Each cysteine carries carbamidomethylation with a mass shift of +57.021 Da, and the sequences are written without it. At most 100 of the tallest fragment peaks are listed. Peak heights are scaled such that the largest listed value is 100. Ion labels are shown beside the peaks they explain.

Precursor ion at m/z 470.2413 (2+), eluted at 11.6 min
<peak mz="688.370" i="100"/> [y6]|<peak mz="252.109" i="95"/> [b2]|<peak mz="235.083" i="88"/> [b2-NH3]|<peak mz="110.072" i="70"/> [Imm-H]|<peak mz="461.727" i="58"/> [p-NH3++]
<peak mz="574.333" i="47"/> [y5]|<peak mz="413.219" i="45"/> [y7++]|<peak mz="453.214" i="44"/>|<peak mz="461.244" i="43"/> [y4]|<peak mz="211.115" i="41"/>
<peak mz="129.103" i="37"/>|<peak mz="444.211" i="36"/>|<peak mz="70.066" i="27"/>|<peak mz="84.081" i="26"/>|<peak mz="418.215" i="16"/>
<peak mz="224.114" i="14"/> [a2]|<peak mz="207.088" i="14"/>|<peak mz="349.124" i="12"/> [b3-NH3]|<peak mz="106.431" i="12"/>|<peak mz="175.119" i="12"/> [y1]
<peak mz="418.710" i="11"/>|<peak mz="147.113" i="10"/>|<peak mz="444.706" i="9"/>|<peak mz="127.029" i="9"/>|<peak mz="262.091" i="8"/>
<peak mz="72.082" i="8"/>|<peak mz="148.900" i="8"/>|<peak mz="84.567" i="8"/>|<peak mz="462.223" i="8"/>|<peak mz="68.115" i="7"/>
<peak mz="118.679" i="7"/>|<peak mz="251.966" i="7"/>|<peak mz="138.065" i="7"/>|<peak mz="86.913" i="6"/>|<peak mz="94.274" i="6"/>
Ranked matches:
1. NHNIANTR: 0.99
Modifications: none
Molecular formula: C37H62N16O13
Calculated mass: 938.4682 Da
Precursor error: -0.2 ppm
Matched intensity: 61%
Order not shown by the fragments: A5-T7

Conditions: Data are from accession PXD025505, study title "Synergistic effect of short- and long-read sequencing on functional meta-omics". Peptides were produced with trypsin as the protease. For these measurements the instrument was Q Exactive HF.